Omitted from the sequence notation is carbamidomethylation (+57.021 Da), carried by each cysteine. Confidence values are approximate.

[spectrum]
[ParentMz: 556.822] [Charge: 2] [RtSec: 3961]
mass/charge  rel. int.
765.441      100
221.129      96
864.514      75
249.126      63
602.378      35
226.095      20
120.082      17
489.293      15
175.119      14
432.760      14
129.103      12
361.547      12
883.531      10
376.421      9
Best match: TFVYLKWR
P(correct): 99%
Competing matches: n/a
Modified residues: none | Theoretical neutral mass: 1111.6179 Da | Cleavages seen: 5 of 7 | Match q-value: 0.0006 | Protein match: Titin (TTN, A0ABM5EUM0) | Position in protein: 20190-20197 | Species: Pogona vitticeps | Neutral mass: 1111.629 Da | Order not fixed by the main ion series: T1-F2, K6-W7
Peak assignments:
120.082  imm(F)
175.119  y1
221.129  a2
249.126  b2
432.760  y6(2+)
489.293  y3
602.378  y4
765.441  y5
864.514  y6

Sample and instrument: The study covers Anolis carolinensis and Pogona vitticeps. Protease: trypsin. Mass spectrometer Orbitrap Exploris 480, fragmentation HCD.